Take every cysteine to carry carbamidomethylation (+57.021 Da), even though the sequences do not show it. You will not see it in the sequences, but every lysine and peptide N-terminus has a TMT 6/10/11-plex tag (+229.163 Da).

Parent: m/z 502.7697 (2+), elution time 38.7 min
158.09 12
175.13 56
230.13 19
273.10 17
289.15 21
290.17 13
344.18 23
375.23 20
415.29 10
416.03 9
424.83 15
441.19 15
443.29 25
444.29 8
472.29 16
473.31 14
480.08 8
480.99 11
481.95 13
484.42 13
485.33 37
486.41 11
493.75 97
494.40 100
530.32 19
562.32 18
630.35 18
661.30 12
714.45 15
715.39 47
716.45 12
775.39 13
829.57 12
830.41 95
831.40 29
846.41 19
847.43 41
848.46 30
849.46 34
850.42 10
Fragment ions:
| m/z | ion |
|---|---|
| 175.13 | y1 |
| 290.17 | y2 |
| 562.32 | y5 |
| 661.30 | y6 |
| 344.18 | b1 |
| 443.29 | b2 |
| 530.32 | b3 |
| 715.39 | b5 |
| 830.41 | b6 |
| 158.09 | y1-17 |
| 273.10 | y2-17 |
| 415.29 | a2 |
| 493.75 | p-18^2+ |
| 444.29 | b2 isotope |
| 716.45 | b5 isotope |
| 831.40 | b6 isotope |
Top hit: NVSGQDR (0.95)
Modified residues: only the fixed ones; Formula: C37[13C]4H70N13[15N]O15; Calculated monoisotopic mass: 1003.5250 Da; Error: -0.1 ppm; Cleavages seen: 5 of 6; Protein match: Trinucleotide repeat-containing gene 6B protein (TNRC6B, Q9UPQ9); Location: 286-292; Observed mass: 1003.525 Da; Residues whose order the peaks leave open: G4-Q5

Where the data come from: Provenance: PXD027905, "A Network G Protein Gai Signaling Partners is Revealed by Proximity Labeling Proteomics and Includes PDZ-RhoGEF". Taxon: Homo sapiens. Reduction with DTT, chloroacetamide alkylation, trypsin digestion, C18 desalting, TMT10plex labeling, pooled, high-pH reversed-phase fractionation into 8 fractions; nano-LC C18 50 cm, Orbitrap Fusion, multinotch SPS-MS3 quantitation. Enzymatic digestion was performed using trypsin. Peptides were fragmented with CID and the spectra were recorded on Orbitrap Fusion. Fragment tolerance: 0.5 m/z.